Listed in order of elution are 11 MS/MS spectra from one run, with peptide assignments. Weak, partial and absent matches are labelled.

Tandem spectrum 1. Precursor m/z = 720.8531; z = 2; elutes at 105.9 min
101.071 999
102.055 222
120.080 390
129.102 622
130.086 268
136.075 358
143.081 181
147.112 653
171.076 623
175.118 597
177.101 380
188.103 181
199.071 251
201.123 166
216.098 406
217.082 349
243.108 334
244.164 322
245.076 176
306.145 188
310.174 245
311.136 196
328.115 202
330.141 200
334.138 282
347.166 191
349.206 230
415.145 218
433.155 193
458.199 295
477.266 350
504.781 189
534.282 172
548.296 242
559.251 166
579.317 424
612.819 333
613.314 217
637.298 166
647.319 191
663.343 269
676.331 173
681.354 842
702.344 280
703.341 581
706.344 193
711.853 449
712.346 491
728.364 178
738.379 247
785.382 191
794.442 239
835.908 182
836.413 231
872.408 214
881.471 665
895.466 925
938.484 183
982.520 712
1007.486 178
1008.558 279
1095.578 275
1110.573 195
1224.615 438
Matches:
1) N[Deamidated]TESLGMKPTAYK - very strong, 99%
Mods: deamidation on N1
Peak assignments: 147.112 y1; 310.174 y2; 579.317 y5; 895.466 y8; 1008.558 y9; 504.781 y9++; 1095.578 y10; 548.296 y10++; 1224.615 y11; 612.819 y11++; 663.343 y12++; 217.082 b2; 433.155 b4; 129.102 y1-H2O; 130.086 y1-NH3; 199.071 b2-H2O; 328.115 b3-H2O; 415.145 b4-H2O; 711.853 precursor-H2O++; 712.346 precursor-NH3++; 102.055 immonium E; 136.075 immonium Y

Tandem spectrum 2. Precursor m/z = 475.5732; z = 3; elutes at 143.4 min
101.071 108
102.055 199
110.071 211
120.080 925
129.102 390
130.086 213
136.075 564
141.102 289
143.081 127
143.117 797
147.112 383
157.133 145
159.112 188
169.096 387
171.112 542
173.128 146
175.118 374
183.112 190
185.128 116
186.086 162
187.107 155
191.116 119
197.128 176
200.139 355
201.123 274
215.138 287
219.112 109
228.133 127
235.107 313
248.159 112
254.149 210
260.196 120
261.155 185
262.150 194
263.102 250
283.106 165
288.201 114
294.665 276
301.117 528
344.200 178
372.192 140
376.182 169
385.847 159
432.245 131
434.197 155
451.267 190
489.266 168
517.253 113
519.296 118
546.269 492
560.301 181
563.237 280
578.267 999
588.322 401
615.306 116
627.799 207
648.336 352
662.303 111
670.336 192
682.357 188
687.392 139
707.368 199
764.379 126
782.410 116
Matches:
1) GLVPAIEAADAM[Oxidation]TK + a sodium ion in place of a proton (+21.982 Da) (site open) - very weak, 35%
Peak assignments: 147.112 y1; 248.159 y2; 578.267 y11++; 385.847 y11+++; 627.799 y12++; 171.112 b2; 129.102 y1-H2O; 130.086 y1-NH3; 546.269 y11-CH4SO++; 143.117 a2

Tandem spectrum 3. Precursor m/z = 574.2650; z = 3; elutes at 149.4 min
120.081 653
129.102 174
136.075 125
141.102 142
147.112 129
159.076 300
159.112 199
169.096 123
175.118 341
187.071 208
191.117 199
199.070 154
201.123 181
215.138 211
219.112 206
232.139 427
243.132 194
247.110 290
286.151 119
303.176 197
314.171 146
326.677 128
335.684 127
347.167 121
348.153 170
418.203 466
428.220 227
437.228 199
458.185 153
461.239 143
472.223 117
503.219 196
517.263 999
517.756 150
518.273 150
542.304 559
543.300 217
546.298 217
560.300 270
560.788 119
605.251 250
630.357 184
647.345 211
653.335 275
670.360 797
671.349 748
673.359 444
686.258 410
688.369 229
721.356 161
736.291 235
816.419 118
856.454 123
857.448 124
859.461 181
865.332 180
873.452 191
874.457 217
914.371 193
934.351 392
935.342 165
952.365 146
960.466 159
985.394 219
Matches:
1) FPSASDMESVQGS[Dehydrated]IQR - strong, 85%
Mods: dehydration on S13
Peak assignments: 175.118 y1; 303.176 y2; 542.304 y5; 670.360 y6; 335.684 y6++; 856.454 y8; 605.251 b6; 736.291 b7; 865.332 b8; 952.365 b9; 286.151 y2-NH3; 653.335 y6-NH3; 326.677 y6-H2O++; 472.223 b5-H2O; 934.351 b9-H2O; 458.185 internal PSASD; 120.081 immonium F

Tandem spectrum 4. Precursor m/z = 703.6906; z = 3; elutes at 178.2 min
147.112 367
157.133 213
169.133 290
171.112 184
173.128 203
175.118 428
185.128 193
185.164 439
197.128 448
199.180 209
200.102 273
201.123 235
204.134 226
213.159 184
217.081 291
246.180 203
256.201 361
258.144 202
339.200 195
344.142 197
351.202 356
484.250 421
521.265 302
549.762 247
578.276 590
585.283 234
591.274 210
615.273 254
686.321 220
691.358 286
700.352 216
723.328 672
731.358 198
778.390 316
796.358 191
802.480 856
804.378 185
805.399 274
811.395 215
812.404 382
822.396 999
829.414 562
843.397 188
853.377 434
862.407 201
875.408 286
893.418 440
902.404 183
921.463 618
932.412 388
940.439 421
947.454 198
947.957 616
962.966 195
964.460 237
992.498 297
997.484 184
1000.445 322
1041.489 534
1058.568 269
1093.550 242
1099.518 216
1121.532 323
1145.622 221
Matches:
1) LLHPELVIDDAS[Formyl]SLSDTQK - weak, 40%
Peak assignments: 147.112 y1; 578.276 y5; 691.358 y6; 778.390 y7; 893.418 y8; 964.460 y9; 802.480 b7; 1145.622 b10; 258.144 y2-NH3; 875.408 y8-H2O; 199.180 a2

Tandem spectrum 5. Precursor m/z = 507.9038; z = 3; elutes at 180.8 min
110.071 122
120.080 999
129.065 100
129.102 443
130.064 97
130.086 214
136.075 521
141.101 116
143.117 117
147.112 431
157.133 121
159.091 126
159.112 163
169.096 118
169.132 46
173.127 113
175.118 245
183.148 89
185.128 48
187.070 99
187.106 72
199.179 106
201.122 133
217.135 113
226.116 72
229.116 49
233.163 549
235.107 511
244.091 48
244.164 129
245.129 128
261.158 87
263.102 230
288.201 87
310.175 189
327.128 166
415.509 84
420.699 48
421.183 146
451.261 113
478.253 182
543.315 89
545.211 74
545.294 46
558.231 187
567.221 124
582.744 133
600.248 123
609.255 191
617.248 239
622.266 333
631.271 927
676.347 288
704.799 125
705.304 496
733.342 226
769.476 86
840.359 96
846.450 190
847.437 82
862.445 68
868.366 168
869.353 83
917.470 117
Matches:
1) IFPGGDTEFLYPK with a calcium ion in place of two protons (+37.947 Da); the site is not settled - weak, 40%
Peak assignments: 147.112 y1; 244.164 y2; 582.744 y10++; 631.271 y11++; 421.183 y11+++; 704.799 y12++; 261.158 b2; 129.102 y1-H2O; 130.086 y1-NH3; 622.266 y11-H2O++; 233.163 a2; 120.080 immonium F; 136.075 immonium Y

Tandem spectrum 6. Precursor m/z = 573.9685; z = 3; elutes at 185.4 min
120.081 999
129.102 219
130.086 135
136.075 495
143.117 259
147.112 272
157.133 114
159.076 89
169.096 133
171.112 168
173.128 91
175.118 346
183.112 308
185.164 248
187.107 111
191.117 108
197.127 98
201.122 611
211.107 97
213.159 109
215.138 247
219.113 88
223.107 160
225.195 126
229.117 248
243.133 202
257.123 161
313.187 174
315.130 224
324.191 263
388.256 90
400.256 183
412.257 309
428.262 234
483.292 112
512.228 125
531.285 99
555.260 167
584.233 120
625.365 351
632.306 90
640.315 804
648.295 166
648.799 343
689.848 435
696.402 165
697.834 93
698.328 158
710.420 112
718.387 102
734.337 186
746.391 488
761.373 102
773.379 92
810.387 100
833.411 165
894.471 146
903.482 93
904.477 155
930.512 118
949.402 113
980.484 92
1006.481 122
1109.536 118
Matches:
1) EVLVGIEFDAPQGPVK and a sodium ion in place of a proton (+21.982 Da), position not fixed by the fragments - strong, 90%
Peak assignments: 147.112 y1; 400.256 y4; 625.365 y6; 313.187 y6++; 696.402 y7; 833.411 y8; 980.484 y9; 1109.536 y10; 555.260 y10++; 640.315 y12++; 689.848 y13++; 746.391 y14++; 229.117 b2; 129.102 y1-H2O; 130.086 y1-NH3; 211.107 b2-H2O; 324.191 b3-H2O; 1006.481 b9-H2O; 201.122 a2; 143.117 internal GI-CO; 169.096 internal AP; 171.112 internal GI; 185.164 internal VL-CO; 197.127 internal PV; 213.159 internal VL; 215.138 internal IE-CO; 243.133 internal IE; 120.081 immonium F

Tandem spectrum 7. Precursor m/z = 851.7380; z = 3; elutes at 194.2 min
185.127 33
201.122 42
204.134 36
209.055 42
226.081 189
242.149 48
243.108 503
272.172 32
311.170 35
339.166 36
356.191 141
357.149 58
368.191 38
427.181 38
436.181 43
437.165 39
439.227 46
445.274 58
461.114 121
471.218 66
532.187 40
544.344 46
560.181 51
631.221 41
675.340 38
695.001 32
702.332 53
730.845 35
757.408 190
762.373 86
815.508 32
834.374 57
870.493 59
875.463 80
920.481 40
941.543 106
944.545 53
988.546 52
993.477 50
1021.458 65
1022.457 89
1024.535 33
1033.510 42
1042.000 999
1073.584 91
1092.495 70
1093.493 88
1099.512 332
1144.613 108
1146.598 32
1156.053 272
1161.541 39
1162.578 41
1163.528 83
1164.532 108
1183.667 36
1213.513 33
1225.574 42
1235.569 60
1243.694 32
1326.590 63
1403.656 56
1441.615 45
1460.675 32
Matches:
1) NQIDPGDGE[Dehydrated]DRDLFELPAEELAK - very weak, 10%
2) NQIDPGDGED[Dehydrated]RDLFELPAEELAK - very weak, 10%
3) NQIDPGDGEDRD[Dehydrated]LFELPAEELAK - very weak, 10%
4) NQIDPGD[Dehydrated]GEDRDLFELPAEELAK - very weak, 10%
The peaks do not settle the modification site.
Peak assignments (top candidate): 757.408 y7; 870.493 y8; 1146.598 y10; 993.477 y18++; 1042.000 y19++; 1099.512 y20++; 1156.053 y21++; 243.108 b2; 356.191 b3; 471.218 b4; 201.122 y2-NH3; 226.081 b2-NH3; 339.166 b3-NH3; 185.127 internal LA; 242.149 internal QI; 427.181 internal PAEE

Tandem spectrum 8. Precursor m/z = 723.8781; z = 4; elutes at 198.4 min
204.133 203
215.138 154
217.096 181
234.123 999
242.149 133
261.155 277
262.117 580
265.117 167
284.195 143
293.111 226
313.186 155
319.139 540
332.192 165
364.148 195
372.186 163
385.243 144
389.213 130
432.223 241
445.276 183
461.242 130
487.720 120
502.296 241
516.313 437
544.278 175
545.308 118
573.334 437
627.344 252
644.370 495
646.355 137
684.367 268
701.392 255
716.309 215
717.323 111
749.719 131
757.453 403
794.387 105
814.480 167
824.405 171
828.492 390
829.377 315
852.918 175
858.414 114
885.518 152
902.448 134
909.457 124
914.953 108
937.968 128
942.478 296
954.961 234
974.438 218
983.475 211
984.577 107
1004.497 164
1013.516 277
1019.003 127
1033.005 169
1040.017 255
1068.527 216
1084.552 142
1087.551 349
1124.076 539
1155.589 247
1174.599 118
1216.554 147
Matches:
1) NFGLLTPIEQH[Carbamidomethyl]HAETYGVALQALQGK - very weak, 25%
2) NFGLLTPIEQHH[Carbamidomethyl]AETYGVALQALQGK - very weak, 25%
3) NFGLLTPIE[Carbamidomethyl]QHHAETYGVALQALQGK - very weak, 5%
4) NFGLLTPIEQHHAE[Carbamidomethyl]TYGVALQALQGK - very weak, 5%
The peaks do not settle the modification site.
Peak assignments (top candidate): 204.133 y2; 332.192 y3; 445.276 y4; 516.313 y5; 644.370 y6; 757.453 y7; 828.492 y8; 984.577 y10; 1019.003 y18++; 1124.076 y20++; 749.719 y20+++; 1174.599 y21++; 262.117 b2; 319.139 b3; 432.223 b4; 545.308 b5; 646.355 b6; 954.961 b16++; 983.475 b17++; 1033.005 b18++; 1068.527 b19++; 627.344 y6-NH3; 234.123 a2; 215.138 internal LT; 242.149 internal LQ; 265.117 internal TY; 284.195 internal GLL; 313.186 internal ALQ; 385.243 internal GLLT

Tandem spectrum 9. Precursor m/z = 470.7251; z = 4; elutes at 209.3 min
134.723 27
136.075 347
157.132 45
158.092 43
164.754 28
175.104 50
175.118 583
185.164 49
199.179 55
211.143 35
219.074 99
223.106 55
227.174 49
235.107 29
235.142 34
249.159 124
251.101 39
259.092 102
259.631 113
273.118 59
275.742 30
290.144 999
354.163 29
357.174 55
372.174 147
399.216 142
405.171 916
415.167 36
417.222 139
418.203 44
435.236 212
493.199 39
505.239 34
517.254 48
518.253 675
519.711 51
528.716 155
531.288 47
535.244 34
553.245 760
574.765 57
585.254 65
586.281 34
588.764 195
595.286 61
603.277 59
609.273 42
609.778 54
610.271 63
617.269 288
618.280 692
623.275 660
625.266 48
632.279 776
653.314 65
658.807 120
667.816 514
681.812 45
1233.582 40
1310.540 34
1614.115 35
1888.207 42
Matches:
1) YISYALLAGDASVLDDR and a potassium ion in place of a proton (+37.956 Da), position not fixed by the fragments - weak, 40%
Peak assignments: 175.118 y1; 290.144 y2; 405.171 y3; 518.253 y4; 259.631 y4++; 493.199 y9++; 528.716 y10++; 585.254 y11++; 158.092 y1-NH3; 273.118 y2-NH3; 519.711 y10-H2O++; 249.159 a2; 136.075 immonium Y

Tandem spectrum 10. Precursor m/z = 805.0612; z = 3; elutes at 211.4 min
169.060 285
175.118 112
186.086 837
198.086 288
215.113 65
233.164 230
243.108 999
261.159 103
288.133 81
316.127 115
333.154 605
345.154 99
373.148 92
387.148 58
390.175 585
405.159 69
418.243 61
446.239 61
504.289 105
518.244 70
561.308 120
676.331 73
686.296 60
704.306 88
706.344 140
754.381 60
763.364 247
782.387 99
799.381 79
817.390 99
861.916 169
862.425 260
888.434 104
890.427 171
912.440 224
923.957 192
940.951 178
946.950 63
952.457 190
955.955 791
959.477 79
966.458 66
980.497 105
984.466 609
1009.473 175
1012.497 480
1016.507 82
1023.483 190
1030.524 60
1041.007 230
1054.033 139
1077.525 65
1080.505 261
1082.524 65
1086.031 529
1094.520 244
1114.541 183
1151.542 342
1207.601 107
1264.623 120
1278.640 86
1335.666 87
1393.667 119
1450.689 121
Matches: no reliable match

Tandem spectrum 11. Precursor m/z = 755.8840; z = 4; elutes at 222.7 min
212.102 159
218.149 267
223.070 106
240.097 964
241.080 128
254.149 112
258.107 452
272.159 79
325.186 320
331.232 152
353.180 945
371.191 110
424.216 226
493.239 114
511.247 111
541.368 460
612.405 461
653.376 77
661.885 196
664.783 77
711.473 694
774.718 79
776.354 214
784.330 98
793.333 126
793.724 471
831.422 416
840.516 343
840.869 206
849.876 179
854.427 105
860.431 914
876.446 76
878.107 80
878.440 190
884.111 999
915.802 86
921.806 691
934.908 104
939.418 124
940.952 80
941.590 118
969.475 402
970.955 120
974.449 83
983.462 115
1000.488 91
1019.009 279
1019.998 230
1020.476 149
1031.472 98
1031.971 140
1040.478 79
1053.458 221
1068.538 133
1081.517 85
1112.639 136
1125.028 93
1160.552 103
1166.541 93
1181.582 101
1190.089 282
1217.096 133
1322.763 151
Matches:
1) EQLASLGGEVVGEDYLPLGNTEVAPIIAK + a calcium ion in place of two protons (+37.947 Da) (site open) - strong, 90%
Peak assignments: 218.149 y2; 331.232 y3; 541.368 y5; 612.405 y6; 711.473 y7; 840.516 y8; 1322.763 y13; 661.885 y13++; 876.446 y16++; 969.475 y18++; 1019.009 y19++; 1068.538 y20++; 1190.089 y23++; 258.107 b2; 371.191 b3; 653.376 y13-NH3++; 1181.582 y23-NH3++; 240.097 b2-H2O; 241.080 b2-NH3; 353.180 b3-H2O; 424.216 b4-H2O; 511.247 b5-H2O; 254.149 internal LAS-H2O; 272.159 internal LAS

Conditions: Sample details: organism: Synechococcus; treatment: cyanophage infection. Digest: trypsin. Peptides were fragmented with HCD and the spectra were recorded on Q Exactive.